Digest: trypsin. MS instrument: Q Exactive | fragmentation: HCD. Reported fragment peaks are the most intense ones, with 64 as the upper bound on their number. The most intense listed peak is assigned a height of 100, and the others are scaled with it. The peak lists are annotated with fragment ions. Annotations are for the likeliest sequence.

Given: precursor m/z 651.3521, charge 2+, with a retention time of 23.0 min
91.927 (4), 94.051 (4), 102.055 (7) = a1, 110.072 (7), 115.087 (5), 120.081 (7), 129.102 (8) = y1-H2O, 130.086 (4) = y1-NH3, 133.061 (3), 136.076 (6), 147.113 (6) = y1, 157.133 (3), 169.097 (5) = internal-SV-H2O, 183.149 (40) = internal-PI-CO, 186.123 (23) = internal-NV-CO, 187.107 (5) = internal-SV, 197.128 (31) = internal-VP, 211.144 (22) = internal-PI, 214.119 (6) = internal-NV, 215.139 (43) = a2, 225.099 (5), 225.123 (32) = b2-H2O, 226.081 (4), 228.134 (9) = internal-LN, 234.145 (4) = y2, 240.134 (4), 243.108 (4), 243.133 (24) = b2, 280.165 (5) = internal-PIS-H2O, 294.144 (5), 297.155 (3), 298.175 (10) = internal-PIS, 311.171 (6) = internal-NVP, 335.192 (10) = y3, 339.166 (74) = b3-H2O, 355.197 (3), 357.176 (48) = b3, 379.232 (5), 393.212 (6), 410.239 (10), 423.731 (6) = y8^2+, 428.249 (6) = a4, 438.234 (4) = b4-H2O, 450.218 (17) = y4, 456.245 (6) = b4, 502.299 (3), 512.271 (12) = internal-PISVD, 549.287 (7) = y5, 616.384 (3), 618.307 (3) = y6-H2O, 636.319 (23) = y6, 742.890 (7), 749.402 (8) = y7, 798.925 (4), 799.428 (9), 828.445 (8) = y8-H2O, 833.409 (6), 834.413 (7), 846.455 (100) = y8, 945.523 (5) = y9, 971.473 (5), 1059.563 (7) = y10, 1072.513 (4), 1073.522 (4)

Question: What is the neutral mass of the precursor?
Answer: Using (m/z − 1.00728) × 2, the mass is 1300.690 Da.

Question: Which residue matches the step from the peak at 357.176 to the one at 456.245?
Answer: A difference of 99.069 is observed; it matches valine (V), residue mass 99.068.

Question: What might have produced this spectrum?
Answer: {"ELNVPISVDTSK": "99%"}